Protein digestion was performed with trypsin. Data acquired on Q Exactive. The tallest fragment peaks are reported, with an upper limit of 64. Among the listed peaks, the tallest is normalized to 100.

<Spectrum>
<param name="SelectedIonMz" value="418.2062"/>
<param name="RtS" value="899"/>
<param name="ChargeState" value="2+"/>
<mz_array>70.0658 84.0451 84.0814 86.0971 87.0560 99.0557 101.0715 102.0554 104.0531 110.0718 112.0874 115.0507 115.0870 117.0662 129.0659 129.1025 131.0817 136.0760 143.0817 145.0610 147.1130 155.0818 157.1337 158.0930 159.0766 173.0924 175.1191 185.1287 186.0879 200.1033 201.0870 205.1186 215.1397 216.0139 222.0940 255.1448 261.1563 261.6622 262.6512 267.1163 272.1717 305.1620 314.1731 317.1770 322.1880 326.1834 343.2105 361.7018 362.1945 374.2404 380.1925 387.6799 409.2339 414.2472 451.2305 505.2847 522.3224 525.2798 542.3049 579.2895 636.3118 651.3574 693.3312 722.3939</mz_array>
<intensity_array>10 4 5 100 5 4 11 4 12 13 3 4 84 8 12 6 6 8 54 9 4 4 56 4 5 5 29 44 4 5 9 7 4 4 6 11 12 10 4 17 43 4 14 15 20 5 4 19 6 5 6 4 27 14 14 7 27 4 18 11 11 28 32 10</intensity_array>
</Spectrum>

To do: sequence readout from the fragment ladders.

Neutral mass 834.398 Da (precursor m/z 418.2062, 2+).

y ions: C-terminus first, starting mass water plus a proton (19.018):
y1 175.1191: +156.1013 = R
y2 322.1880: +147.0689 = F
y3 451.2305: +129.0425 = E
y? 579.2895: +128.0590 = a gap that fits Q, or A + G (order open)
y? 636.3118: +57.0223 = G
y? 693.3312: +57.0194 = G
Gap between the last y ion and the whole peptide (MH+): 142.07 = maybe A + A

Take a proton (1.007) as the start and read the b series from the N-terminus:
b2 143.0817: +142.0744 = maybe A + A
b3 200.1033: +57.0216 = G

Reading, N- to C-terminus: (142.0744 Da)GG(128.0590 Da)EFR (unresolved stretches are given as masses).

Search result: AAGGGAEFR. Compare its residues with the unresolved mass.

The gap of 142.0744 is AA, calculated 142.074.
The gap of 128.0590 is GA, calculated 128.059.
Total: 834.398 Da calculated, 834.398 Da from the precursor.

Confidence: very strong
Annotated peaks: 115.0870 (a2), 143.0817 (b2), 693.3312 (y7), 175.1191 (y1), 322.1880 (y2), 451.2305 (y3), 579.2895 (y5), 636.3118 (y6), 200.1033 (b3), 102.0554 (immonium E), 84.0451 (immonium E-H2O), 305.1620 (y2-NH3), 158.0930 (y1-NH3), 186.0879 (internal AGG), 112.0874 (immonium R-NH3)
Probable second peptide in the scan: LAEIHPR [z=2] - 185.1287 (b2), 272.1717 (y2), 314.1731 (b3), 409.2339 (y3), 651.3574 (y5), 722.3939 (y6)